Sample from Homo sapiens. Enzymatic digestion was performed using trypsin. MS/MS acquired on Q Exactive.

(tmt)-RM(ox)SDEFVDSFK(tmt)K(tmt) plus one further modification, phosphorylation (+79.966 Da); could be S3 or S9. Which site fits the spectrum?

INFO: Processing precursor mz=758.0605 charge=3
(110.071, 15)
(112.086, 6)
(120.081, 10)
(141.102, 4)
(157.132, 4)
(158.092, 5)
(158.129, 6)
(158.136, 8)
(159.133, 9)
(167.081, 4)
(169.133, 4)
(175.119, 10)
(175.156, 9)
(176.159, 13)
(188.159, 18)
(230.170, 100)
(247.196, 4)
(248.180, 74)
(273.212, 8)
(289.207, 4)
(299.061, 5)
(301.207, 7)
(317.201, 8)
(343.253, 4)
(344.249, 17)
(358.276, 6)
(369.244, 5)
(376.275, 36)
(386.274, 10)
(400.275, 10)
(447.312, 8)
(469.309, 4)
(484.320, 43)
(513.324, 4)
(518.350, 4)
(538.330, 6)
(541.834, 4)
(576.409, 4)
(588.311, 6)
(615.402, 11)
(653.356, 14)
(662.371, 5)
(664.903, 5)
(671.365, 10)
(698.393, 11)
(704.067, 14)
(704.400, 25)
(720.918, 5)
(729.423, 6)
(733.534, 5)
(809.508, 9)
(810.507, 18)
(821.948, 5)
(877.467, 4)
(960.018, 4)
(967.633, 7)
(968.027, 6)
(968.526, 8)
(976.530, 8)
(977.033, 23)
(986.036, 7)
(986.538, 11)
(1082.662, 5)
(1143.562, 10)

Ion evidence (y4++ at 484.320, y8++ at 729.423 and y4 at 967.633) fits S3, not S9. The modification is located at S3, i.e. (tmt)-RM(ox)S(ph)DEFVDSFK(tmt)K(tmt).

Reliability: secure
Interpreted peaks: 376.275 y1, 733.534 y2, 967.633 y4, 484.320 y4++, 1082.662 y5, 541.834 y5++, 664.903 y7++, 729.423 y8++, 386.274 b1, 469.309 b2-CH4SO, 358.276 a1, 112.086 imm(R-NH3), 120.081 imm(F), 230.170 tag ion